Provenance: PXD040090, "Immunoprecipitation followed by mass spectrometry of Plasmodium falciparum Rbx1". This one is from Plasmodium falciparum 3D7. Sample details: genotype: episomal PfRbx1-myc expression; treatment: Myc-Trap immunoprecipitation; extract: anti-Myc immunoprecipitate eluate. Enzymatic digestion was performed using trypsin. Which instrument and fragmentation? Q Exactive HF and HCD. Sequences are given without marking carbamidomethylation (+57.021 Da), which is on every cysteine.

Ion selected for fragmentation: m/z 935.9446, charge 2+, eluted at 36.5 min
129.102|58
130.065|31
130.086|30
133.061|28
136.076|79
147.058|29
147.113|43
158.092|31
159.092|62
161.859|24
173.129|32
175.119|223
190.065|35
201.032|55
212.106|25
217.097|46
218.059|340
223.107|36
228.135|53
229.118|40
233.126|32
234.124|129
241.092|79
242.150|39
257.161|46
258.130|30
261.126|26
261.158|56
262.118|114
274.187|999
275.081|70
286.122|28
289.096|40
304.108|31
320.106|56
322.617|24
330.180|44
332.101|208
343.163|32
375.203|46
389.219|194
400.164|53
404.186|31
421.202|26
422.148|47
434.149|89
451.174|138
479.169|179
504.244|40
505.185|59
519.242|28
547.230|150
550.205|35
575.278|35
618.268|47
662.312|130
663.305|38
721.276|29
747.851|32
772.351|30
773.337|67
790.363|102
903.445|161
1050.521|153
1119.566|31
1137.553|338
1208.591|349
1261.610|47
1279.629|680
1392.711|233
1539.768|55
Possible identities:
1) GCNFIAASFIQSADDVR (99%)
Calculated monoisotopic mass: 1869.8679 Da
Error: +3.6 ppm
Matched intensity: 76%
From protein: Pyruvate kinase (PF3D7_0626800, C6KTA4)
Organism: Plasmodium falciparum
Peptide ends: one end was not made by the enzyme
Peak identities:
y1-NH3 158.092
y1 175.119
a2 190.065
b2 218.059
internal NF-CO 234.124
internal IQ 242.150
y2-NH3 257.161
internal FI 261.158
internal NF 262.118
y2 274.187
internal CN 275.081
a3 304.108
b3 332.101
internal NFI 375.203
y3 389.219
internal CNF 422.148
a4 451.174
b4 479.169
y4 504.244
y5 575.278
y6 662.312
y7-H2O 772.351
y7-NH3 773.337
y7 790.363
y8 903.445
y9 1050.521
y10 1137.553
y11 1208.591
y12-H2O 1261.610
y12 1279.629
y13 1392.711
y14 1539.768